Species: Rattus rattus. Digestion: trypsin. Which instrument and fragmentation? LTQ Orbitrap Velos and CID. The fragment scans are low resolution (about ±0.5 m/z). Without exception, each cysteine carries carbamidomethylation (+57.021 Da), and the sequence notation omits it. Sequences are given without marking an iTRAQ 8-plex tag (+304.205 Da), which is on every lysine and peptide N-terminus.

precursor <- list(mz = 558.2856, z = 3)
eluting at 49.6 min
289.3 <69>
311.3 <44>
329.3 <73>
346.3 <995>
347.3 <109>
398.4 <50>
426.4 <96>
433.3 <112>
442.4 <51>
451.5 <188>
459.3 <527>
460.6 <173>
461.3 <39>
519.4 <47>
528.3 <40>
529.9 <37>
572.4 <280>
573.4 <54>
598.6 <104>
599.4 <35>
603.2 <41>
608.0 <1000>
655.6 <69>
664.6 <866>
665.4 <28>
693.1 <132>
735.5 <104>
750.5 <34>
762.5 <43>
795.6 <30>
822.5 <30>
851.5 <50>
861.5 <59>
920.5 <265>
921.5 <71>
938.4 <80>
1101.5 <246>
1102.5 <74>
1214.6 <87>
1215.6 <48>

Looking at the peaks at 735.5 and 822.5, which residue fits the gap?
The peaks are 87.0 apart, matching serine (S) with residue mass 87.0.

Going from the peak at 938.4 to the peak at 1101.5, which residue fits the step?
The difference is 163.1, which corresponds to tyrosine (Y), residue mass 163.1.

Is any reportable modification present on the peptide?
No.

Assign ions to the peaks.
289.3 -> y2; 346.3 -> y3; 459.3 -> y4; 572.4 -> y5; 735.5 -> y6; 822.5 -> y7; 433.3 -> b1; 750.5 -> b4; 851.5 -> b5; 426.4 -> b5^2; 938.4 -> b6; 1101.5 -> b7; 1214.6 -> b8; 608.0 -> b8^2; 664.6 -> b9^2; 693.1 -> b10^2; 329.3 -> y3-NH3; 442.4 -> y4-NH3; 920.5 -> b6-H2O; 655.6 -> b9-H2O^2; 573.4 -> y5+i; 1102.5 -> b7+i; 1215.6 -> b8+i

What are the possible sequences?
QSDDTSYLLGNR
Match probability: 99%